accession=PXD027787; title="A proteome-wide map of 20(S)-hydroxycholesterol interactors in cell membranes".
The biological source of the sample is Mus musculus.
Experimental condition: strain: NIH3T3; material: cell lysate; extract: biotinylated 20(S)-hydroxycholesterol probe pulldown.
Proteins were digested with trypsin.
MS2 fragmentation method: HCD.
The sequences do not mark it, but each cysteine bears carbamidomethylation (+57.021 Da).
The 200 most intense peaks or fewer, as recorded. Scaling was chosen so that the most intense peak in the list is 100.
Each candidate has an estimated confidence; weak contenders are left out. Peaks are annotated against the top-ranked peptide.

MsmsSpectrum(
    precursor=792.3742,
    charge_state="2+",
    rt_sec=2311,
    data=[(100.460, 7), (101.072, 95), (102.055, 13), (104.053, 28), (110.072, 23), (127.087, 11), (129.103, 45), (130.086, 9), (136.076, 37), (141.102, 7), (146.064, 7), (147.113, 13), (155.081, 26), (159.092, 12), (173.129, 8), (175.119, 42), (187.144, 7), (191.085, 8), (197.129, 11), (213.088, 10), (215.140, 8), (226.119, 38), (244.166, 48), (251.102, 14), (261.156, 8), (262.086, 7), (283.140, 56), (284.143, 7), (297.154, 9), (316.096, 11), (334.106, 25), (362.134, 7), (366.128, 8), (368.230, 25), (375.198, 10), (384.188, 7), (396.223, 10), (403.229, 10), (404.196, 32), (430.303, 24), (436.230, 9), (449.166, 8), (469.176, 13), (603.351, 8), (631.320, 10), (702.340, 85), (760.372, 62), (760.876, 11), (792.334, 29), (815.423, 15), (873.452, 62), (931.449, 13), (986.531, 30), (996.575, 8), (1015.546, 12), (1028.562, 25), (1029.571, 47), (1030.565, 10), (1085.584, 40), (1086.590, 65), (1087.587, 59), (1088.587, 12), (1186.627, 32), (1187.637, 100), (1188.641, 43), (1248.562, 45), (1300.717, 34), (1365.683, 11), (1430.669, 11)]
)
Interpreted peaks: 102.055 is immonium E; 104.053 is immonium M; 129.103 is y1-H2O; 130.086 is y1-NH3; 136.076 is immonium Y; 147.113 is y1; 191.085 is a2; 244.166 is y2; 316.096 is b3-H2O; 334.106 is b3; 366.128 is int SDY; 404.196 is y3; 631.320 is y5; 760.372 is y6; 873.452 is y7; 986.531 is y8; 1365.683 is y11
Rank 1: MSDYTIIENICPK 0.99
Calculated monoisotopic mass: 1582.7371 Da
Precursor error: -2.1 ppm
Cleavages seen: 9 of 12
Protein: Transforming growth factor beta receptor type 3 (Tgfbr3, O88393)
Measured neutral mass: 1582.734 Da
Residues the ladder does not order: M1-S2, Y4-T5, N9-I10